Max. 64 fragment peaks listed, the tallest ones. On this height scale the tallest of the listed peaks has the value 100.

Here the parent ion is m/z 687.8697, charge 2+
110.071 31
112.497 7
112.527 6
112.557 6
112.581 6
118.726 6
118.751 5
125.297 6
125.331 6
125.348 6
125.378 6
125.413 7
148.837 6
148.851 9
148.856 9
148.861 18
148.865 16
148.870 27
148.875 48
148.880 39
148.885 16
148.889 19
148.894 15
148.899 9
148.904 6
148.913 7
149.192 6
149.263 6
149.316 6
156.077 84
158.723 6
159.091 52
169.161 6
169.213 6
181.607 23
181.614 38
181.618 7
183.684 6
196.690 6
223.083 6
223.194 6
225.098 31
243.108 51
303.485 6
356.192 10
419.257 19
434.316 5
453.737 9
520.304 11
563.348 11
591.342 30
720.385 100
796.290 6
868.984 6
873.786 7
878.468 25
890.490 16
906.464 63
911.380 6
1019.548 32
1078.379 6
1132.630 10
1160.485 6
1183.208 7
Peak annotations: y1 = 156.08, y2 = 243.11, y3 = 356.19, b1 = 419.26, b2 = 520.30, b3 = 591.34, b4 = 720.39, b5 = 906.46, b6 = 1019.55, b7 = 1132.63, y2-H2O = 225.10, a3 = 563.35, a5 = 878.47, immonium H = 110.07, immonium W = 159.09
Sequences that fit:
* [+304.2071]-NTAEWLLSH - 99%
Calculated mass: 1373.7264 Da
Mass error: -1.1 ppm
Share of listed intensity explained: 52%
Backbone bonds with an ion: 8 of 8
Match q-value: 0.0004
Source protein: Purine nucleoside phosphorylase (PNP, P00491)
Peptide ends: one end was not made by the enzyme

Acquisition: The sample derives from Homo sapiens. Conditions of this sample: material: Merkel cell carcinoma cells. The protein sample was treated with trypsin for digestion. Spectra from Orbitrap Eclipse, fragmentation method HCD.